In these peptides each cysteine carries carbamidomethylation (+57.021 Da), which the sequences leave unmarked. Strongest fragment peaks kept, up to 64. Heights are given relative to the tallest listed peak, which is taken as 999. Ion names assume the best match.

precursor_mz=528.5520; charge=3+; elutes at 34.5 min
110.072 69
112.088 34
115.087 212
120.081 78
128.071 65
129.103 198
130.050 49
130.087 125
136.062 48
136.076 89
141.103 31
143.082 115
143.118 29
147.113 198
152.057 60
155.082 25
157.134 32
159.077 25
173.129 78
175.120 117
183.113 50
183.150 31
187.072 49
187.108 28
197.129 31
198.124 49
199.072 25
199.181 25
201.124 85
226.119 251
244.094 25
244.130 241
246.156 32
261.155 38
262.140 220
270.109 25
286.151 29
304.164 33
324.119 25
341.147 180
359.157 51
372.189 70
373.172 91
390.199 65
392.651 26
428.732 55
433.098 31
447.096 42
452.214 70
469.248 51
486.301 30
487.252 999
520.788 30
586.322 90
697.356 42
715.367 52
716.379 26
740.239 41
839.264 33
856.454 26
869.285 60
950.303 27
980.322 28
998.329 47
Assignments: 147.113: y1 +K, 262.140: y2 +D, 390.199: y3 +Q, 487.252: y4 +P, 244.130: y4²⁺, 586.322: y5 +V, 715.367: y6 +E, 143.082: b2 +AA, 740.239: b8, 869.285: b9 +E, 998.329: b10 +E, 129.103: y1-H2O, 130.087: y1-NH3, 372.189: y3-H2O, 373.172: y3-NH3, 697.356: y6-H2O, 980.322: b10-H2O, 115.087: a2, 159.077: int(SA), 173.129: int(LS-CO), 183.113: int(LS-H2O), 187.072: int(GE), 197.129: int(VP), 198.124: int(PQ-CO), 201.124: int(LS), 226.119: int(PQ), 244.094: int(QD), 341.147: int(PQD)
Proposed peptides:
* AALSASEGEEVPQDK with an iron(III) ion in place of three protons (+52.911 Da) (unlocalised) - 90%
Organism: Homo sapiens

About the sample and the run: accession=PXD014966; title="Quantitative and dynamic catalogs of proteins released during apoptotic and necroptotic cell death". Source species: Homo sapiens. Recorded for this sample: time: 3 h; method: label-free. The protease here was trypsin. The fragments were produced by HCD.